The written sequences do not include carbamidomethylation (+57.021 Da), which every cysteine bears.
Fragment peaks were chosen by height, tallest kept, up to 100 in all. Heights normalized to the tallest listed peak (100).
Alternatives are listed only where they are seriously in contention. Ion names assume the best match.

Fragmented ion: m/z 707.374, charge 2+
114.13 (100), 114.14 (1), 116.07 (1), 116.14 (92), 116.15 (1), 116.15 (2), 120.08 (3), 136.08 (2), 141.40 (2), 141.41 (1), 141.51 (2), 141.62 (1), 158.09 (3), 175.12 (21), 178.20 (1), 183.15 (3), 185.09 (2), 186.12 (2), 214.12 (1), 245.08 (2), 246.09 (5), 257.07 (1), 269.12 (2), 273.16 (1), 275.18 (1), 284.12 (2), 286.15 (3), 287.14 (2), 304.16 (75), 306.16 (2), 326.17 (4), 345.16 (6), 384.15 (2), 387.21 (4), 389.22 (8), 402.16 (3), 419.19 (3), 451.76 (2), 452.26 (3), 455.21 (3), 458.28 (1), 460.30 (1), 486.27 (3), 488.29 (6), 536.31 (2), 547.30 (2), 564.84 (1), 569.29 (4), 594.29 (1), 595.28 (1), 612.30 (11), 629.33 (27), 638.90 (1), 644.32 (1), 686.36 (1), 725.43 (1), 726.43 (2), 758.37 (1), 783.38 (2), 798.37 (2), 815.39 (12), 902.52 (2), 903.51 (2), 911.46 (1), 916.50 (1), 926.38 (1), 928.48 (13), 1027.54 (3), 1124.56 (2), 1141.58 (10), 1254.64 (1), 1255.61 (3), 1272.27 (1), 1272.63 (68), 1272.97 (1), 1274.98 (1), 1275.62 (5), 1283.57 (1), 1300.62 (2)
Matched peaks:
  114.13 a1
  158.09 y1-17
  175.12 y1
  186.12 int(NV-28)
  214.12 int(NV)
  245.08 int(DE)
  246.09 int(MN)
  273.16 b2
  284.12 int(GEP)
  286.15 y2-18
  287.14 y2-17
  304.16 y2
  326.17 int(PID)
  345.16 int(MNV)
  387.21 b3
  402.16 y3-17
  419.19 y3
  455.21 int(EPID)
  458.28 a4
  486.27 b4
  612.30 y5-17
  629.33 y5
  758.37 y6
  798.37 y7-17
  815.39 y7
  928.48 y8
  1027.54 y9
  1124.56 y10-17
  1141.58 y10
  1272.63 y11
Peptide: (me2)-IMNVIGEPIDER (90%)
PTMs: dimethylation on the N-terminus | Elemental formula: C61H104N16O20S | Calculated monoisotopic mass: 1412.7334 Da | Bonds covered: 10 of 11 | Observed mass: 1412.733 Da | Residues whose order the peaks leave open: P8-I9

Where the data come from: Sample origin: Mus musculus. Recorded for this sample: strain: C57BL/6; material: primary cortical neurons (embryonic, 7 days in vitro); medium: neurobasal medium with B27; extract: N-terminal peptide enrichment (TAILS); fraction: fraction 1. The protein sample was treated with trypsin for digestion. Instrument and fragmentation method: LTQ Orbitrap, HCD.